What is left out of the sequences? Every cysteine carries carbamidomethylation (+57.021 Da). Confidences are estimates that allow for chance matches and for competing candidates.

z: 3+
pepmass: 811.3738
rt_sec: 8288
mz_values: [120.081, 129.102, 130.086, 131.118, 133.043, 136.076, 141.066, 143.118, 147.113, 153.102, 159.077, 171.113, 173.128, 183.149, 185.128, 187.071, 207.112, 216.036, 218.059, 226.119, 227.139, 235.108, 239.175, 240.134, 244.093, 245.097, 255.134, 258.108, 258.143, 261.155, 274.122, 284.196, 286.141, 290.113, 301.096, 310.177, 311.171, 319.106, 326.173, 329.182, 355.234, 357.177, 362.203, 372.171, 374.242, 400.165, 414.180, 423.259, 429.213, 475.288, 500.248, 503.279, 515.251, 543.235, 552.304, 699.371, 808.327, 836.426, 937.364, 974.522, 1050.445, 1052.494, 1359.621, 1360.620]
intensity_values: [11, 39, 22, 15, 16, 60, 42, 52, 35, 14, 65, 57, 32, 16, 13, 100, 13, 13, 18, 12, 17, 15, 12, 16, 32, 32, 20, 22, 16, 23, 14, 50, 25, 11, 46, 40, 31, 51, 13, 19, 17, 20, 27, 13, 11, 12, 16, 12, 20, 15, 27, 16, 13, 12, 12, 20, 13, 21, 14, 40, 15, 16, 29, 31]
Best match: GEADGLICGTVGSYSEHFEIYK
Reliability: 0.99
Mods: only the fixed ones
Precursor mass error: -0.3 ppm
Matched intensity: 52%
Source protein: NADP-dependent malic enzyme (maeB, B4EY66)
Position in protein: 547-568
Taxon: Proteus mirabilis
Observed mass: 2431.100 Da
Order not shown by the fragments: G1-E2, D4-L6, I7-V11, G12-Y14, S15-E16
Assignments: 120.081: imm(F) | 129.102: y_1-H2O | 130.086: y_1-NH3 | 133.043: imm(C(cam)) | 136.076: imm(Y) | 147.113: y_1 | 159.077: a_2 | 187.071: b_2 | 240.134: internal GTV-H2O | 244.093: internal ADG | 258.108: b_3 | 258.143: internal GTV | 284.196: internal GLI | 286.141: internal DGL | 301.096: internal CGT-H2O | 310.177: y_2 | 319.106: internal CGT | 357.177: internal ADGL | 414.180: internal EHF | 423.259: y_3 | 543.235: b_6 | 552.304: y_4 | 699.371: y_5 | 836.426: y_6 | 1052.494: y_8 | 1359.621: y_11 | 1360.620: y_11 M+1

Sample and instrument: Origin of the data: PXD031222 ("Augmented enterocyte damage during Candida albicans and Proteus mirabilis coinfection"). Species in the dataset: Candida albicans and Proteus mirabilis HI4320. Sample details: strain: HI4320; medium: KBM cell culture medium; treatment: none (unconditioned medium); time: 5 h. The protease here was trypsin. Which instrument? Q Exactive HF.